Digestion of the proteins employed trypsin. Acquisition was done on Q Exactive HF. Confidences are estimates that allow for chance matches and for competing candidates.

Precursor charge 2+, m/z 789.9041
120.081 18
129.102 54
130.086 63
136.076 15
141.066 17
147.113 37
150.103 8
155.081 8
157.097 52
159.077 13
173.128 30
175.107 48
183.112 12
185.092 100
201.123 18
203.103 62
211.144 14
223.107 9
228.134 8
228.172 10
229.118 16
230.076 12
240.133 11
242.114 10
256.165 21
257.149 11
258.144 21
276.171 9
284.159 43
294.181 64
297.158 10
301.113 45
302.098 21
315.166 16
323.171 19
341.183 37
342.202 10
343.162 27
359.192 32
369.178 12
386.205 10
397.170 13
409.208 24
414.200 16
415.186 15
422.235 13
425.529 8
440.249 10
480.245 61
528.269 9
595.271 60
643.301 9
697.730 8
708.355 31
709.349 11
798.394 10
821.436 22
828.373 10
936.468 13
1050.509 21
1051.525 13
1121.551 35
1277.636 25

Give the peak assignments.
120.081 is imm F, 129.102 is y1-18, 130.086 is y1-17, 147.113 is y1, 157.097 is internal-VG, 173.128 is internal-TV-28, 175.107 is a2, 183.112 is internal-TV-18, 185.092 is b2-18, 201.123 is internal-TV, 203.103 is b2, 228.134 is internal-GVA, 229.118 is internal-DL, 230.076 is internal-ND, 240.133 is internal-TVG-18, 256.165 is internal-VGV, 258.144 is internal-TVG, 276.171 is y2-18, 284.159 is b3-18, 294.181 is y2, 301.113 is internal-AND, 302.098 is internal-DAD, 341.183 is b4-18, 342.202 is internal-DLL, 343.162 is internal-NDL, 359.192 is b4, 409.208 is y3, 414.200 is internal-ANDL, 440.249 is b5-18, 480.245 is y4, 595.271 is y5, 708.355 is y6, 821.436 is y7, 936.468 is y8, 1050.509 is y9, 1121.551 is y10, 1277.636 is y12

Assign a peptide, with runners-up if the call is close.
1. TTVGVANDLLDADFK (99%)